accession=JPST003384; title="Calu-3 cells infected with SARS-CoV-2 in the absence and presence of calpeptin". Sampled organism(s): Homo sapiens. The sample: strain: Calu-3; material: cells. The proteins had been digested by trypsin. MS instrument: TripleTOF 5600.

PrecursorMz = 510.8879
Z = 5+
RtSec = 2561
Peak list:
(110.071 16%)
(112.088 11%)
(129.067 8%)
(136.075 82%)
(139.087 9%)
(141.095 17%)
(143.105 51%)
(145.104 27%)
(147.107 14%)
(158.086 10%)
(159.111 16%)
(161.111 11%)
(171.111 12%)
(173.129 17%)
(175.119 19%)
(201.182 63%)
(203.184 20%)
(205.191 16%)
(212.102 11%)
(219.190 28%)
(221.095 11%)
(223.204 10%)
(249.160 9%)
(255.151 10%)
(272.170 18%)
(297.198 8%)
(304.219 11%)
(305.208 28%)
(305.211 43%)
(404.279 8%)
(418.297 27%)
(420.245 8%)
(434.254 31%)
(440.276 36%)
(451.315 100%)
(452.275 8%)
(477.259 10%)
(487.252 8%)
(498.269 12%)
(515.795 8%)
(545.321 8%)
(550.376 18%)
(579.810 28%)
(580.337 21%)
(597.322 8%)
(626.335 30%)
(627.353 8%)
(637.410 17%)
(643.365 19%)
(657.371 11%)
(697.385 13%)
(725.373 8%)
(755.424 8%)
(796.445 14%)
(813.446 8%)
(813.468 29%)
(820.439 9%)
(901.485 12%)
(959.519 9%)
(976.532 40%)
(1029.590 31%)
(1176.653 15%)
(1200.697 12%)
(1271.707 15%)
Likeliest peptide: (itraq8)-LSSARPGGLGSSSLYGLGASRPR
Probability: 0.90
Next best: none in contention
Bond coverage: 10 of 22 | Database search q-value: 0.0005 | Source protein: Keratin, type II cytoskeletal 7 (KRT7, P08729) | Residues: 26-48 | Taxon: Homo sapiens | Residues whose order the peaks leave open: S2-G8, L9-G10, G16-L17, G18-R21
Annotation: 175.12 -> y1+ +R | 272.17 -> y2+ +P | 643.37 -> y6+ | 813.47 -> y8+ +GL | 976.53 -> y9+ +Y | 545.32 -> y10++ +L | 1176.65 -> y11+ +S | 418.30 -> b1+ +(itraq8)-L | 515.80 -> b8++ | 1200.70 -> b10+ +LG | 498.27 -> y4-NH3+ | 626.34 -> y6-NH3+ | 796.45 -> y8-NH3+ | 959.52 -> y9-NH3+ | 212.10 -> int PGG | 112.09 -> R-NH3 immonium | 136.08 -> Y immonium | 305.21 -> whole tag